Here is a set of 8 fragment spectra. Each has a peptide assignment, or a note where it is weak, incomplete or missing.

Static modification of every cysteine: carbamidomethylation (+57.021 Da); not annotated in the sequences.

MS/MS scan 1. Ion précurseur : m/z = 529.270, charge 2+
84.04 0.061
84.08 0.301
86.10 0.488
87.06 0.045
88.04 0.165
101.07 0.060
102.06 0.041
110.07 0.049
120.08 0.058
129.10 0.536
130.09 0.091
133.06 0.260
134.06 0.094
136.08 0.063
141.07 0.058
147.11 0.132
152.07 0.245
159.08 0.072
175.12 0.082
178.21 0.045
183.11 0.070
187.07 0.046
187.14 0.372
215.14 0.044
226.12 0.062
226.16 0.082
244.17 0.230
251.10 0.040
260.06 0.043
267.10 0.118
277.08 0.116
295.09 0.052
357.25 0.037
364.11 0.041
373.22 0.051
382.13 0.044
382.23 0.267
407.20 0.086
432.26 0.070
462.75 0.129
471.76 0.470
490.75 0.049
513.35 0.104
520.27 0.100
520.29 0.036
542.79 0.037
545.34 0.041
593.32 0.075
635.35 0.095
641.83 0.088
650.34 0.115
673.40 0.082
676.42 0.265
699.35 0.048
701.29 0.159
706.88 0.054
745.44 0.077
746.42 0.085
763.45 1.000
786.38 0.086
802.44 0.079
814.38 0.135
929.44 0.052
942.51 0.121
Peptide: (ac)-DHYKN(deam)LPK
Reliability: 99%
Calculated mass: 1056.5240 Da; Intensity explained: 32%; Order not fixed by the main ion series: D1-N5
Explained peaks: 147.11 (y1), 244.17 (y2), 357.25 (y3), 701.29 (b5), 814.38 (b6), 129.10 (y1-H2O), 130.09 (y1-NH3), 226.16 (y2-H2O), 786.38 (a6), 520.27 (prec-H2O^2+), 84.08 (imm K-NH3), 86.10 (imm L/I), 88.04 (imm D), 110.07 (imm H), 136.08 (imm Y)

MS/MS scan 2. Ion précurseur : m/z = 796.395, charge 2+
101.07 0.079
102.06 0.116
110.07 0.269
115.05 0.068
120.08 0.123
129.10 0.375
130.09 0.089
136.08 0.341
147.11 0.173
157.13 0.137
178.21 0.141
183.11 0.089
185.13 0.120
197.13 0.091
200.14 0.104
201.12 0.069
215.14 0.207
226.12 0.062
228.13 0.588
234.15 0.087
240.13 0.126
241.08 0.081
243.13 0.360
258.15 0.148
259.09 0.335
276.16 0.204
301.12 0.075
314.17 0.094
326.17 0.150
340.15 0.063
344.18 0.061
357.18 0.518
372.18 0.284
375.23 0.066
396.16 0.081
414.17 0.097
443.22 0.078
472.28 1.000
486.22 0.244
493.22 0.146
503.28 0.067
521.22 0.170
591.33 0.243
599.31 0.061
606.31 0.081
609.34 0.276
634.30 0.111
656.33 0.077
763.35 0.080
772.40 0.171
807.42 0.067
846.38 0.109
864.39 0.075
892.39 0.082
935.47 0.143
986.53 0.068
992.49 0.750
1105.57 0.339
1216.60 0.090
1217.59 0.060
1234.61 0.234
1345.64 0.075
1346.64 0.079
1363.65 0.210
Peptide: (ac)-AIEELGYYHPVEK at M+2
Reliability: 90%
Calculated mass: 1588.7773 Da; Intensity explained: 63%; Order not fixed by the main ion series: A1-I2
Explained peaks: 147.11 (y1), 276.16 (y2), 375.23 (y3), 472.28 (y4), 609.34 (y5), 772.40 (y6), 935.47 (y7), 992.49 (y8), 1105.57 (y9), 1234.61 (y10), 1363.65 (y11), 129.10 (y1-H2O), 130.09 (y1-NH3), 258.15 (y2-H2O), 591.33 (y5-H2O), 1216.60 (y10-H2O), 1217.59 (y10-NH3), 1345.64 (y11-H2O), 197.13 (PV internal), 215.14 (IE-CO internal), 241.08 (EE-H2O internal), 243.13 (IE internal), 259.09 (EE internal), 326.17 (PVE internal), 372.18 (IEE internal), 521.22 (GYYH internal), 102.06 (imm E), 110.07 (imm H), 136.08 (imm Y), 1346.64 (y11-H2O M+1)

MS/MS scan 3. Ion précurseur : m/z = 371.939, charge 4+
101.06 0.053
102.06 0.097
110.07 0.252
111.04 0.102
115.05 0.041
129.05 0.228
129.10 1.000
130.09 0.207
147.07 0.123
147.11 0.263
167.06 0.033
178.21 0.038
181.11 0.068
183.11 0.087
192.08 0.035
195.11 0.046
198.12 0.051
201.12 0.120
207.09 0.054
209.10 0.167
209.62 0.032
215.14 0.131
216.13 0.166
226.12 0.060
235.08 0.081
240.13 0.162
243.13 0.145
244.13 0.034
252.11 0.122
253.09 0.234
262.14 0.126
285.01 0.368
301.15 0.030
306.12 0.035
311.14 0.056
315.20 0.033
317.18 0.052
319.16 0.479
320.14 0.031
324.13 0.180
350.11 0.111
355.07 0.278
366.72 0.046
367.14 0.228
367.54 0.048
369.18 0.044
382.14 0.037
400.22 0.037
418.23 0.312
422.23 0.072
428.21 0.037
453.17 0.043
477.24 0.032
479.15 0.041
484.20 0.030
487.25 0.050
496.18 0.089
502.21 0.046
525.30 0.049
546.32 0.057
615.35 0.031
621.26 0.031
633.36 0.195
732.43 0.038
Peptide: (ac)-AHDEKEVSKVGDK at M+1
Reliability: 95%
Calculated mass: 1482.7314 Da; Intensity explained: 46%; Order not fixed by the main ion series: A1-E6
Explained peaks: 147.11 (y1), 262.14 (y2), 319.16 (y3), 418.23 (y4), 209.62 (y4^2+), 546.32 (y5), 633.36 (y6), 317.18 (y6^2+), 732.43 (y7), 366.72 (y7^2+), 129.10 (y1-H2O), 130.09 (y1-NH3), 244.13 (y2-H2O), 301.15 (y3-H2O), 400.22 (y4-H2O), 615.35 (y6-H2O), 422.23 (y8-H2O^2+), 315.20 (VSK internal), 382.14 (HDE internal), 502.21 (DEKE internal), 102.06 (imm E), 110.07 (imm H)

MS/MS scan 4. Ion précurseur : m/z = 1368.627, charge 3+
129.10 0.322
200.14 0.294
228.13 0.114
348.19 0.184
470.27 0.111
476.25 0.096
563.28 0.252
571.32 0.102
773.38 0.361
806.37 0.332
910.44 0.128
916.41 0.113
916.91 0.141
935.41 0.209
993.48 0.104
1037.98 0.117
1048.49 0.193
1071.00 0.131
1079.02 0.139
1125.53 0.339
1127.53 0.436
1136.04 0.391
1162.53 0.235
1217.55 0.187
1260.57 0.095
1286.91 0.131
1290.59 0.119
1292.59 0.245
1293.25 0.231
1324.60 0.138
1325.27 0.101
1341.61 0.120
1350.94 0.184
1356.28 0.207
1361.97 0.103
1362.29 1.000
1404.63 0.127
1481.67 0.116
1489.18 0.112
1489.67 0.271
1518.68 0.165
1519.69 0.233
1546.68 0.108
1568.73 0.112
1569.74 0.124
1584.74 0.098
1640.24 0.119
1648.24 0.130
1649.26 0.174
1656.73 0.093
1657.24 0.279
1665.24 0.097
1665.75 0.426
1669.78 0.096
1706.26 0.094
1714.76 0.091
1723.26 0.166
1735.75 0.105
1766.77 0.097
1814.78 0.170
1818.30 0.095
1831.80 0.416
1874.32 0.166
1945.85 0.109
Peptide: unknown

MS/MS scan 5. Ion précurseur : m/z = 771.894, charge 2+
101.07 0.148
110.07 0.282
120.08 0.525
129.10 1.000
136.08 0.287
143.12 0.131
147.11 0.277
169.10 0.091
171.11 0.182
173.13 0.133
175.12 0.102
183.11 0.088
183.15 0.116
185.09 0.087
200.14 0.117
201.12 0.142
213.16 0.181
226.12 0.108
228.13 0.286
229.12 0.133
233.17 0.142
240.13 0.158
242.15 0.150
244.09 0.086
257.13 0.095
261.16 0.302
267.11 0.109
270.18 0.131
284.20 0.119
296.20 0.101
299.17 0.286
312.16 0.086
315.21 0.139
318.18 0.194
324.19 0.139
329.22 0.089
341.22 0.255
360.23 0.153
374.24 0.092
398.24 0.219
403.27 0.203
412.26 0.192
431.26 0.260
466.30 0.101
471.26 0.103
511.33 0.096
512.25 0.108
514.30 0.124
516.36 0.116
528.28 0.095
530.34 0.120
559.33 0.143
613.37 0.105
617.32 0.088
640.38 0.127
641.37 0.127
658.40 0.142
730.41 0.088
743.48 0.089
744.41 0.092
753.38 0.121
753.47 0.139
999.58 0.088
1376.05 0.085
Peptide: (ac)-KRTT(ph)EFINAVNK
Reliability: 55%
Alternative assignments: (ac)-KRT(ph)TEFINAVNK (confidence 30%)
The fragments leave the site open.
Explained peaks (best match): 147.11 (y1), 261.16 (y2), 360.23 (y3), 431.26 (y4), 658.40 (y6), 171.11 (b1), 129.10 (y1-H2O), 528.28 (y5-NH3), 641.37 (y6-NH3), 143.12 (a1), 299.17 (INA internal), 398.24 (INAV internal), 120.08 (imm F)

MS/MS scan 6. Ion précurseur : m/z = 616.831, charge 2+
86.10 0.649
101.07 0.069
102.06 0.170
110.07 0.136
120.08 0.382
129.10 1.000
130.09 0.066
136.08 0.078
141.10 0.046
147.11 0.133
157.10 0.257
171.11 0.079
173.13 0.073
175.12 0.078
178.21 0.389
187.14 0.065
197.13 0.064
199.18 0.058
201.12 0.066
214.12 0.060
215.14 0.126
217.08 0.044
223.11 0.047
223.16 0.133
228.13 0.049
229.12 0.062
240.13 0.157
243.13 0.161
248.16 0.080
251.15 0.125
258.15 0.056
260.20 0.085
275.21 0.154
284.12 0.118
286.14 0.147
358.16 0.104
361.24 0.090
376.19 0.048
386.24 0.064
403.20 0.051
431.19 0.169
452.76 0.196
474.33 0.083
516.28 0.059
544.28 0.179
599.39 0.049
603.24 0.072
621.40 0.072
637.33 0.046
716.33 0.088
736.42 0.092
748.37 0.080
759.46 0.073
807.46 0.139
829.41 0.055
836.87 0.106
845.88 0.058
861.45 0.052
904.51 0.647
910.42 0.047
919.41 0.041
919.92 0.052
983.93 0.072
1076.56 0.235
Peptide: (ac)-IGDPADFIITK at M+1
Reliability: 99%
Calculated mass: 1230.6496 Da; Intensity explained: 51%; Order not fixed by the main ion series: G2-D3
Explained peaks: 147.11 (y1), 248.16 (y2), 361.24 (y3), 474.33 (y4), 621.40 (y5), 736.42 (y6), 807.46 (y7), 904.51 (y8), 452.76 (y8^2+), 1076.56 (y10), 129.10 (y1-H2O), 130.09 (y1-NH3), 284.12 (DPA internal), 376.19 (DFI internal), 431.19 (PADF internal), 544.28 (PADFI internal), 86.10 (imm L/I), 120.08 (imm F)

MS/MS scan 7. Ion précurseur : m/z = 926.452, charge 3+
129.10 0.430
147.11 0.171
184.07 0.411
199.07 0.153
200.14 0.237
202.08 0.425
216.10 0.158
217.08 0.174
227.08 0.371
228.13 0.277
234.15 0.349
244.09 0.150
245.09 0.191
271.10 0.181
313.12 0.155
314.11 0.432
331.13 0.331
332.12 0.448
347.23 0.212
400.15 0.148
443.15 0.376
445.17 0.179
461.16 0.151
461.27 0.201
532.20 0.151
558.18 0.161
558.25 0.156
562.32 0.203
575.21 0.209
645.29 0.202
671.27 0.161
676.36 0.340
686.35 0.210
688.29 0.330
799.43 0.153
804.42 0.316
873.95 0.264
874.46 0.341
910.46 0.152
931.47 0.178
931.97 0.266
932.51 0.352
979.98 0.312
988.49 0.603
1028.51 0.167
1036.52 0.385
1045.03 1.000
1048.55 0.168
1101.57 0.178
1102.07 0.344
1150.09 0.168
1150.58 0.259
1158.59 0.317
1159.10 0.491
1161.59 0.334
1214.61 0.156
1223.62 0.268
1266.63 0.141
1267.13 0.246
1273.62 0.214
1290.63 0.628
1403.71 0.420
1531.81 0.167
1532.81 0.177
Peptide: not identified

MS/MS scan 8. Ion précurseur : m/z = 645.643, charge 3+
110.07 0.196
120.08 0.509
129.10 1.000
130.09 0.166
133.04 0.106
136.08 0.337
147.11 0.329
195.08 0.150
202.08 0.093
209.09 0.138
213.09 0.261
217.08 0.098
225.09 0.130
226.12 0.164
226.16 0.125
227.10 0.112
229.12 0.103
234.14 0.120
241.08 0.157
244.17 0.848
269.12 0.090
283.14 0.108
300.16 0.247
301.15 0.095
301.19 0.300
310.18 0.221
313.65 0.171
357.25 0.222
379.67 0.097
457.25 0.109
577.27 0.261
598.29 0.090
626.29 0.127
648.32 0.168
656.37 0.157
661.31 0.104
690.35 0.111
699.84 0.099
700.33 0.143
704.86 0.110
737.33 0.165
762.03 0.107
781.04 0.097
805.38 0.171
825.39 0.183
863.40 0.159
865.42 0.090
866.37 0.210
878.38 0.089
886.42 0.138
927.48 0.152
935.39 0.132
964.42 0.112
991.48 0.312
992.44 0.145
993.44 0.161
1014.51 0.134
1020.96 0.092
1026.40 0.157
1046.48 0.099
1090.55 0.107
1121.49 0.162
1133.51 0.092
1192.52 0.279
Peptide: (ac)-NKSEIKAEEYNEFYK at M+1
Reliability: 60%
Alternative assignments: (ac)-N(deam)KSEIKAEEYNEFYK (confidence 40%)
A deamidated peptide is hard to tell from a heavier isotope of the unmodified one.
Explained peaks (best match): 147.11 (y1), 310.18 (y2), 457.25 (y3), 700.33 (y5), 863.40 (y6), 992.44 (y7), 1121.49 (y8), 1192.52 (y9), 825.39 (y13^2+), 129.10 (y1-H2O), 130.09 (y1-NH3), 120.08 (imm F), 136.08 (imm Y), 993.44 (y7 M+1)

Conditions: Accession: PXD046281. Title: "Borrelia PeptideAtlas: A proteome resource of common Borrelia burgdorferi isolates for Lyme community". Species sampled: Borreliella burgdorferi. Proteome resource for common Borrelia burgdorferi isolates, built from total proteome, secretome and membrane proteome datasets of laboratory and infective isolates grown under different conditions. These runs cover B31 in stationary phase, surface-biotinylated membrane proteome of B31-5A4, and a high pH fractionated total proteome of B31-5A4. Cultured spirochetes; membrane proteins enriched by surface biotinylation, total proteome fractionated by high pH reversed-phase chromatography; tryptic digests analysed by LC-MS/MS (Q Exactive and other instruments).